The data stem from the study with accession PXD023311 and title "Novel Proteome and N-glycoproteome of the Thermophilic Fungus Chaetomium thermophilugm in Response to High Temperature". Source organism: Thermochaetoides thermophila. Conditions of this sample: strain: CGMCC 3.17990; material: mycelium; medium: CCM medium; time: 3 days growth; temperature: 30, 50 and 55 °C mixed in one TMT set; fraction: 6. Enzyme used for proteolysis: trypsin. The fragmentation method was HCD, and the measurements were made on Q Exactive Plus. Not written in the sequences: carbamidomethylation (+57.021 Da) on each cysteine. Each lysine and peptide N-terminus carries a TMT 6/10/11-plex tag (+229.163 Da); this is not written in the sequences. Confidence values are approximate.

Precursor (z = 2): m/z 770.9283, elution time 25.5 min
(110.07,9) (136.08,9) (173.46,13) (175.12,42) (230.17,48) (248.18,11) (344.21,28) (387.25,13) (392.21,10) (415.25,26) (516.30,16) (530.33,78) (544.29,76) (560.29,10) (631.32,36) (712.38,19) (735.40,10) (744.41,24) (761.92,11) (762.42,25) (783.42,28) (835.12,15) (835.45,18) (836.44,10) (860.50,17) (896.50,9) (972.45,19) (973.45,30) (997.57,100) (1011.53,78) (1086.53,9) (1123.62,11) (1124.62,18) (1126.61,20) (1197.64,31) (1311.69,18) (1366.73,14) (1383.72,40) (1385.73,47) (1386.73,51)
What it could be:
1. NAEPAAIDLLER - 99%
Modifications: only the fixed ones
Theoretical neutral mass: 1539.8460 Da
Intensity explained: 62%
Bond coverage: 9 of 11
Taxon: Chaetomium thermophilum
Order taken from the database: P4-A5, L10-E11
Ion assignments: 997.57: y9 | 530.33: y4 | 1011.53: b8 | 544.29: b3 | 230.17: cleaved tag | 175.12: y1 | 1197.64: y11 | 344.21: b1 | 783.42: b6 | 415.25: b2 | 762.42: parent-NH3++ | 1126.61: y10 | 712.38: b5 | 1124.62: b9 | 516.30: a3 | 1366.73: b11 | 387.25: a2 | 761.92: parent-H2O++ | 896.50: b7